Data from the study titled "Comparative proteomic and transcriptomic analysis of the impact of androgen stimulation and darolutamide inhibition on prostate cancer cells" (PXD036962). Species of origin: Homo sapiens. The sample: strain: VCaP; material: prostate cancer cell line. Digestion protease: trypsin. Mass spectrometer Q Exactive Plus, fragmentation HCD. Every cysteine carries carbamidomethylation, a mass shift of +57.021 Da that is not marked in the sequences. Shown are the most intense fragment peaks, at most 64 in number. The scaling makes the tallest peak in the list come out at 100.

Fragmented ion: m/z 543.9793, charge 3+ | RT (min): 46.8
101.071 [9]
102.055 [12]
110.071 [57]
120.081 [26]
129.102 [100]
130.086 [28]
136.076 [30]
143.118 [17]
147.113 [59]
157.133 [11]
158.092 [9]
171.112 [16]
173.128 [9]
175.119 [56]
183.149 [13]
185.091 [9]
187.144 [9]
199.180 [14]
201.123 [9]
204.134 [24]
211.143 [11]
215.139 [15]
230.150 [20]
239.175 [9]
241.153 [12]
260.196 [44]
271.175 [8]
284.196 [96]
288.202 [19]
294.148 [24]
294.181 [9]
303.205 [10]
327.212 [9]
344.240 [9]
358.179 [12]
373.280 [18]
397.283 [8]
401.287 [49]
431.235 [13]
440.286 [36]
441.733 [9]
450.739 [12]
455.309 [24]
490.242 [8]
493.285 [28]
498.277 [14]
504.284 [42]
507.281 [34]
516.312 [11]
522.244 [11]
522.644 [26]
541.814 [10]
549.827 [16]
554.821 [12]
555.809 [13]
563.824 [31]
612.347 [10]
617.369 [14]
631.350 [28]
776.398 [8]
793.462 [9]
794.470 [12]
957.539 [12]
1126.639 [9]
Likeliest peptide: RGLKPSCTIIPLM(+15.99)K
Confidence: 99%
Modified residues: oxidation on M13
Molecular formula: C71H128N20O19S2
Calculated mass: 1628.9106 Da
Precursor mass error: +3.3 ppm
Explained intensity: 39%
Cleavages seen: 8 of 13
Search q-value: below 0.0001
Protein: Fatty acid synthase (FASN, P49327)
Organism: Homo sapiens
Identified fragments:
101.071 [9] = ?
102.055 [12] = ?
110.071 [57] = ?
120.081 [26] = ?
129.102 [100] = y1-H2O
130.086 [28] = y1-NH3
136.076 [30] = ?
143.118 [17] = ?
147.113 [59] = y1
157.133 [11] = ?
158.092 [9] = ?
171.112 [16] = ?
173.128 [9] = ?
175.119 [56] = ?
183.149 [13] = ?
185.091 [9] = ?
187.144 [9] = ?
199.180 [14] = ?
201.123 [9] = ?
204.134 [24] = ?
211.143 [11] = ?
215.139 [15] = ?
230.150 [20] = y2-CH4SO
239.175 [9] = ?
241.153 [12] = ?
260.196 [44] = ?
271.175 [8] = ?
284.196 [96] = ?
288.202 [19] = ?
294.148 [24] = y2
294.181 [9] = ?
303.205 [10] = ?
327.212 [9] = b3
344.240 [9] = ?
358.179 [12] = int(PLM(+15.99))
373.280 [18] = ?
397.283 [8] = ?
401.287 [49] = ?
431.235 [13] = ?
440.286 [36] = y4-CH4SO
441.733 [9] = b8-H2O 2+
450.739 [12] = b8 2+
455.309 [24] = b4
490.242 [8] = ?
493.285 [28] = ?
498.277 [14] = b9-H2O 2+
504.284 [42] = y4
507.281 [34] = b9 2+
516.312 [11] = ?
522.244 [11] = ?
522.644 [26] = precursor-CH4SO 3+
541.814 [10] = ?
549.827 [16] = ?
554.821 [12] = b10-H2O 2+
555.809 [13] = ?
563.824 [31] = b10 2+
612.347 [10] = b11 2+
617.369 [14] = y5
631.350 [28] = ?
776.398 [8] = ?
793.462 [9] = ?
794.470 [12] = ?
957.539 [12] = ?
1126.639 [9] = b10